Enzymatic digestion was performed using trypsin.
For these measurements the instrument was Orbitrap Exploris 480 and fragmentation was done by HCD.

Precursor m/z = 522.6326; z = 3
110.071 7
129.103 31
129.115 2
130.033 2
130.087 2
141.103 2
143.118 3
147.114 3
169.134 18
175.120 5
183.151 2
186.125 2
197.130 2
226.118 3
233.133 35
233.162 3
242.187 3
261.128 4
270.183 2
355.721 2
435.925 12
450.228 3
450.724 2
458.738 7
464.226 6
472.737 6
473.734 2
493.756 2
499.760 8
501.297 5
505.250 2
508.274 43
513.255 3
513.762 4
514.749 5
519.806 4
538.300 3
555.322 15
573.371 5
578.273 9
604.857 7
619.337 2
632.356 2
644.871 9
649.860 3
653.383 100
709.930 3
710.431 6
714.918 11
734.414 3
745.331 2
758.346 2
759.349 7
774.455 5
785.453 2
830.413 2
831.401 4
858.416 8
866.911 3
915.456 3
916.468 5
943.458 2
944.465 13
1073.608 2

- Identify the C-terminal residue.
  R = arginine.

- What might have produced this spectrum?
  1) M[+15.9949]LPVAHVFNRLPR | 0.99

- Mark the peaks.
  175.120,y1
519.806,y8++
555.322,y9++
604.857,y10++
653.383,y11++
435.925,y11+++
709.930,y12++
261.128,b2
785.453,y6-NH3
644.871,y11-NH3++
197.130,b2-CH4SO
233.133,a2
501.297,precursor-CH4SO+++
110.071,immonium H
129.115,immonium R